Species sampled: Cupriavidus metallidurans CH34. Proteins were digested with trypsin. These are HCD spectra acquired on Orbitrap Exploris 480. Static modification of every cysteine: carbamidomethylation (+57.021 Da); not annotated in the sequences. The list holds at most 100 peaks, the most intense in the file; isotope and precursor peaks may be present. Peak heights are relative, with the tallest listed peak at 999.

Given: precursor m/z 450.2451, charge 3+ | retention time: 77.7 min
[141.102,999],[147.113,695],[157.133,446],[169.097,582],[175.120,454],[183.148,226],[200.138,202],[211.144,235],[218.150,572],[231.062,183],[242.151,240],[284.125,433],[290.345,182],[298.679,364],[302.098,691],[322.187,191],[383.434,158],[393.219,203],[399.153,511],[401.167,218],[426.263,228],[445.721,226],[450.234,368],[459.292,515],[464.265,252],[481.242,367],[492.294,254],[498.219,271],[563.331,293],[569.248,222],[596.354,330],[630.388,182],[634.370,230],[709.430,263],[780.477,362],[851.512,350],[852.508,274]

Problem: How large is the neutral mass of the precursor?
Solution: M = (m/z − 1.00728) × 3 = 1347.713 Da.

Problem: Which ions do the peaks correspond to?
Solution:
147.113  y1+
218.150  y2+
459.292  y5+
596.354  y6+
298.679  y6++
709.430  y7+
780.477  y8+
851.512  y9+
426.263  y9++
169.097  b2+
284.125  b3+
399.153  b4+
498.219  b5+
569.248  b6+
445.721  b9++
481.242  b10++
200.138  y2-H2O+
141.102  a2+
231.062  internal-DD
242.151  internal-VAA
302.098  internal-ADD
322.187  internal-ALH
401.167  internal-ADDV
852.508  y9+ 13C

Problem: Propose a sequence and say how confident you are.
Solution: PADDVAALHAAVAK 99%

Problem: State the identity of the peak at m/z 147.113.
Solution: m/z 147.113 is assigned as y1+, that is, the last residue (K), charge 1+.

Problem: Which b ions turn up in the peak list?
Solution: b2, b3, b4, b5, b6, b9 and b10.